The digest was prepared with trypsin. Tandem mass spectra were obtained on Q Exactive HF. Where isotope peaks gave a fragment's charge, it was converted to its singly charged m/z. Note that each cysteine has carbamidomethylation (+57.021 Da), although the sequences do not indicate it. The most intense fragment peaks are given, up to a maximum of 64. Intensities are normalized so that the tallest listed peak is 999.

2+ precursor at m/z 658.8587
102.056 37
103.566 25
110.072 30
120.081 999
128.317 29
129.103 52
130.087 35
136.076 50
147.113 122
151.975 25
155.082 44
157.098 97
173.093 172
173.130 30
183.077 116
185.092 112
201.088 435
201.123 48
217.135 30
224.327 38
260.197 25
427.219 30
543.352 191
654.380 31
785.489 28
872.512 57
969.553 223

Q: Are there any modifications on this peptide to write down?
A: Modifications to report: none.

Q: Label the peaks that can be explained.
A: 120.081 -> immonium F; 201.088 -> b2; 543.352 -> y5; 173.093 -> a2; 147.113 -> y1; 183.077 -> b2-H2O; 185.092 -> int(PS); 157.098 -> int(PS-CO); 872.512 -> y8; 129.103 -> y1-H2O; 201.123 -> int(SI); 102.056 -> a1; 130.087 -> y1-NH3; 654.380 -> y6-H2O; 427.219 -> int(PSIE); 173.130 -> int(SI-CO); 260.197 -> y2

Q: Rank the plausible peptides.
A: EAFPSIEPSVIK
Estimated probability: 0.99

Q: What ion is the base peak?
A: The signal at m/z 120.081 is annotated immonium F: the immonium ion of phenylalanine.

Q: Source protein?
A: CUE domain-containing protein (SMACR_06723, A0A8S8ZTC6), residues 82 to 93.